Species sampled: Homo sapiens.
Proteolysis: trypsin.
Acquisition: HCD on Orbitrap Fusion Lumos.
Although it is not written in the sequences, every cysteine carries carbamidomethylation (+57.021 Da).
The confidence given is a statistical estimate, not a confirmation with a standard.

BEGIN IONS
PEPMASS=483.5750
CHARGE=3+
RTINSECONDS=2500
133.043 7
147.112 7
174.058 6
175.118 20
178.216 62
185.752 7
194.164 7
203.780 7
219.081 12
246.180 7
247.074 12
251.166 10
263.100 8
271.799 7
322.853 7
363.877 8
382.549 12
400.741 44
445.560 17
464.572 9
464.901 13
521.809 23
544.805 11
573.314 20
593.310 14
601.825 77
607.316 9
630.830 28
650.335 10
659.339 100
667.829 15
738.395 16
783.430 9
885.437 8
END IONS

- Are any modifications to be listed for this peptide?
  Affirmative: a diglycine remnant of ubiquitin on K4.

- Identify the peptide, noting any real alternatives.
  MDCK[+114.0429]GLEAVRR (99%)

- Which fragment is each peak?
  {"C(cam) immonium": 133.043, "y1": 175.118, "a2": 219.081, "b2": 247.074, "y4^2": 251.166, "y7^2": 400.741, "y8^2": 521.809, "y9-NH3^2": 593.310, "y9^2": 601.825, "y10-H2O^2": 650.335, "y10^2": 659.339}

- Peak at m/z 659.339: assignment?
  m/z 659.339 = y10^2; the last 10 residues (DCKGLEAVRR), charge 2+.

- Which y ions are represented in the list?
  y1, y4, y7, y8, y9 and y10.

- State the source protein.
  DNA polymerase delta catalytic subunit (POLD1, P28340), residues 824 to 834.